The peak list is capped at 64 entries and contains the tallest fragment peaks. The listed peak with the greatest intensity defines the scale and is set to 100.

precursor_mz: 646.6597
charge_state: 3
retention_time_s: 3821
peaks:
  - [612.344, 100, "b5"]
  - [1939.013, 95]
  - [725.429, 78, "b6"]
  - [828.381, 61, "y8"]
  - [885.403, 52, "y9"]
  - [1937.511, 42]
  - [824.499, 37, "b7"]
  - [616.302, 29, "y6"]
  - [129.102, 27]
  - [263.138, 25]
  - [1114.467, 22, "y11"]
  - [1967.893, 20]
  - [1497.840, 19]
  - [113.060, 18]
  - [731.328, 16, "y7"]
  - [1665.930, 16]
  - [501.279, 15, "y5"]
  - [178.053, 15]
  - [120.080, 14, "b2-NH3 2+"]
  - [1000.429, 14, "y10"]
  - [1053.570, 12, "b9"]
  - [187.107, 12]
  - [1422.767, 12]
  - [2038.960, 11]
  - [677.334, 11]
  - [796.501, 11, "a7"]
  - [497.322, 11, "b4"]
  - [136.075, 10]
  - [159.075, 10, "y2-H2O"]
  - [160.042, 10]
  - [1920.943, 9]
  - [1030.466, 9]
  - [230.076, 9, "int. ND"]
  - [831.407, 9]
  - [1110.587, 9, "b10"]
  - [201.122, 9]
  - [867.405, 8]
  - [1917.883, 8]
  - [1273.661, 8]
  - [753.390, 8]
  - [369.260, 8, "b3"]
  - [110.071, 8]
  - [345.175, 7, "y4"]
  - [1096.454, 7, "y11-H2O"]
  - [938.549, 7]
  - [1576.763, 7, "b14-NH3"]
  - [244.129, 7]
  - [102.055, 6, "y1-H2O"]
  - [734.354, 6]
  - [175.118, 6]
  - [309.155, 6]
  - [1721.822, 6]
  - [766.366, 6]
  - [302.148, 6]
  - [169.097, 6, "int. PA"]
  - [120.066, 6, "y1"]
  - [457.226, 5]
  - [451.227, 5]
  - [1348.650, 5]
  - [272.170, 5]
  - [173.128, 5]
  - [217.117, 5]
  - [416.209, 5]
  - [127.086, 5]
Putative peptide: RVLQDLVNDGPDDRPAGT
How sure: confident, 99%
Elemental formula: C80H132N26O30
Calculated monoisotopic mass: 1936.9603 Da
Error: -1.5 ppm
Share of listed intensity explained: 52%
Protein: PDZ and LIM domain protein 3 (Pdlim3, O70209)
Residues: 206-223
Taxon: Mus musculus
Precursor neutral mass: 1936.957 Da
Residues the ladder does not order: R1-L3, P15-G17

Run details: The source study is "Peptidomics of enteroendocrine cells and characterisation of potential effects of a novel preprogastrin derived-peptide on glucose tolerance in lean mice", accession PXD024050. Sample organism: Mus musculus. Which protease was used? None; the peptides were measured undigested. The measurements were made on Q Exactive.